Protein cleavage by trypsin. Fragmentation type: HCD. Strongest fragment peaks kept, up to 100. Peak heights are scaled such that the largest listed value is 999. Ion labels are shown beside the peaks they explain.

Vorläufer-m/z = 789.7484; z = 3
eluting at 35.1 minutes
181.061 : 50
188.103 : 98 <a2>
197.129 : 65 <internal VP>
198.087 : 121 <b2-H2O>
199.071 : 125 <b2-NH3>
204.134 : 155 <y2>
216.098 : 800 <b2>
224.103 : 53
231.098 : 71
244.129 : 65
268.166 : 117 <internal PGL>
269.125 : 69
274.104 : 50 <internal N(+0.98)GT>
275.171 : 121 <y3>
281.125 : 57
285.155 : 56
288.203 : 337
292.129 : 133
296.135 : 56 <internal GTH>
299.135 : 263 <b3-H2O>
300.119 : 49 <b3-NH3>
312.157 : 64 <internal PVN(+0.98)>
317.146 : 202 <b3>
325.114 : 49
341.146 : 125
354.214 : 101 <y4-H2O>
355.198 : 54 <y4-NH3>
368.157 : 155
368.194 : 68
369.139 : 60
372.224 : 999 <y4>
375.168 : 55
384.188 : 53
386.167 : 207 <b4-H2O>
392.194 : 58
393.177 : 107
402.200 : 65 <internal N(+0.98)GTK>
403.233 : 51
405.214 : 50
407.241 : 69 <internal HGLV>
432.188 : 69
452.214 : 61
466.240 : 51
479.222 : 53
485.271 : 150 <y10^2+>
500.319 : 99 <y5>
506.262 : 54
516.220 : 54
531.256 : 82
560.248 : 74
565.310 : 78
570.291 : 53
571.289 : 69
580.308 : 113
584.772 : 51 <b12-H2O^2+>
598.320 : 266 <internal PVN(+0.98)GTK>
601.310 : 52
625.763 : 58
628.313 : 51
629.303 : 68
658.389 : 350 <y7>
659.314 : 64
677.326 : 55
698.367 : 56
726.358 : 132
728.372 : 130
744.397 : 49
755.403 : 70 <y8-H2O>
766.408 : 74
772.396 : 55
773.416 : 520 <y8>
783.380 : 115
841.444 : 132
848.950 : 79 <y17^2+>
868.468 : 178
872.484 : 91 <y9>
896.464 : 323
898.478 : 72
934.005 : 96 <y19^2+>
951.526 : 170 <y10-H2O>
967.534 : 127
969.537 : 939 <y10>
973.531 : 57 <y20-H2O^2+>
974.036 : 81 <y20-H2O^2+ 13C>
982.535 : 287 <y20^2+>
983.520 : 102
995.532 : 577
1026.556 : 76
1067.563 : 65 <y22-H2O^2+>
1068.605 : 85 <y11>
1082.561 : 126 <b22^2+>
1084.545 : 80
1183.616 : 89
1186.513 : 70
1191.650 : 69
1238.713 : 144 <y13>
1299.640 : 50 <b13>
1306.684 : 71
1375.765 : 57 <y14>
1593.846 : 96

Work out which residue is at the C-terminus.
K, lysine.

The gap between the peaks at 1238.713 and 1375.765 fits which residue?
The gap amounts to 137.052; the matching residue is histidine (H) at residue mass 137.059.

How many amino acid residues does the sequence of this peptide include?
A total of 24 residues.

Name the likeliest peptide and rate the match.
TNTSPGLYGTHGLVPVN(+0.98)GTKPAGK
Conf.: firm

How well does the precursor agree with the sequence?
That is an error of +0.1 ppm, since the calculated m/z is 789.7483.

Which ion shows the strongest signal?
m/z 372.224 is assigned as y4, that is, the last 4 residues (PAGK), charge 1+.